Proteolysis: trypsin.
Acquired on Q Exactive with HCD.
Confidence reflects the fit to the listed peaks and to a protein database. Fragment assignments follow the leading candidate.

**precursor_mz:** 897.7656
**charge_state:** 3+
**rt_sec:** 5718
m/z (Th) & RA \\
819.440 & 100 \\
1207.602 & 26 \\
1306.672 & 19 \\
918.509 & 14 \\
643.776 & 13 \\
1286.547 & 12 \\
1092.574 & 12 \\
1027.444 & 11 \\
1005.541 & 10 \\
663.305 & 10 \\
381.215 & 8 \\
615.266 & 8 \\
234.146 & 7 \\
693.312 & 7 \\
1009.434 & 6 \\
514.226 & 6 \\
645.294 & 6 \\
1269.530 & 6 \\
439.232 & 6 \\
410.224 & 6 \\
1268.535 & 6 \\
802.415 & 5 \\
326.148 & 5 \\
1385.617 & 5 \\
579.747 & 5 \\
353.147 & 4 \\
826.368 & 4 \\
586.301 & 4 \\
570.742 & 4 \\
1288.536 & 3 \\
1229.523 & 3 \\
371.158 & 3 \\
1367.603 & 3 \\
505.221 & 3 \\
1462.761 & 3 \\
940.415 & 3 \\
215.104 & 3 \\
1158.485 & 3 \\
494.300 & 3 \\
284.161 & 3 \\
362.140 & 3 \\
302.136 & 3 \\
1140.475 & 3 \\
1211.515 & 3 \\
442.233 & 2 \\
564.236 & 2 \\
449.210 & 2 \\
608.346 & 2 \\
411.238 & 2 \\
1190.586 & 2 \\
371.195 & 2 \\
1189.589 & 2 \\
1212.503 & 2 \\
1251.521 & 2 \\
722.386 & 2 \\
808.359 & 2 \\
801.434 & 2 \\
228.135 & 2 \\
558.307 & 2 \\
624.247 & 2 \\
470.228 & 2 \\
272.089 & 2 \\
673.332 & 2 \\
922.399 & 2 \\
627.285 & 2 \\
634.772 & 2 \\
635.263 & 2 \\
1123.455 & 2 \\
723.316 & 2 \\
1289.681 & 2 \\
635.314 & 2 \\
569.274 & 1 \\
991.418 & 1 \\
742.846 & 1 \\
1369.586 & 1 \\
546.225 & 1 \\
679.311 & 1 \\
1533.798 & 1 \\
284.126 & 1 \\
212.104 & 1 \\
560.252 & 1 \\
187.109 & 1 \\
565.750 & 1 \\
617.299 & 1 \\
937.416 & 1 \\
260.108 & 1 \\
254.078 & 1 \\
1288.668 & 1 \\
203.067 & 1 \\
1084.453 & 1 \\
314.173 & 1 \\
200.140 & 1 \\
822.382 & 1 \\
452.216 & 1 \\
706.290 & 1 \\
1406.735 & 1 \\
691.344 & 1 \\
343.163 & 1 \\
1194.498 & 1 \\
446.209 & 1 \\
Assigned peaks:
234.146  y2 +SK
381.215  y3 +F
494.300  y4 +L
608.346  y5 +N
722.386  y6 +N
819.440  y7 +P
410.224  y7^2
918.509  y8 +V
1005.541  y9 +S
1092.574  y10 +S
1207.602  y11 +D
1306.672  y12 +V
1462.761  y14 +GV
1533.798  y15 +A
449.210  b4
564.236  b5 +D
663.305  b6 +V
826.368  b7 +Y
940.415  b8 +N
1027.444  b9 +S
1158.485  b10 +M
1229.523  b11 +A
1286.547  b12 +G
1385.617  b13 +V
801.434  y7-18
802.415  y7-17
1189.589  y11-18
1288.668  y12-18
284.161  b3-18
546.225  b5-18
645.294  b6-18
808.359  b7-18
922.399  b8-18
1009.434  b9-18
1140.475  b10-18
1211.515  b11-18
1212.503  b11-17
1268.535  b12-18
1269.530  b12-17
1367.603  b13-18
635.314  a6
187.109  internal-SV
200.140  internal-NL-28
203.067  internal-DS
212.104  internal-PN
215.104  internal-DV
228.135  internal-NL
260.108  internal-MAG
284.126  internal-VDS-18
302.136  internal-VDS
314.173  internal-VVD
326.148  internal-PNN
362.140  internal-VM[Oxidation]D
371.195  internal-GVVD
439.232  internal-PNNL
586.301  internal-PNNLF
673.332  internal-PNNLFS
1190.586  y11-18 13C
1289.681  y12-18 13C
Candidate: TTVM[Oxidation]DVYNSMAGVVDSSVPNNLFSK
Probability correct: 0.99
PTMs: oxidation on M4
Calculated mass: 2690.2568 Da
Precursor mass error: +6.8 ppm
Neutral mass: 2690.275 Da
Order not shown by the fragments: T1-M4, S24-K25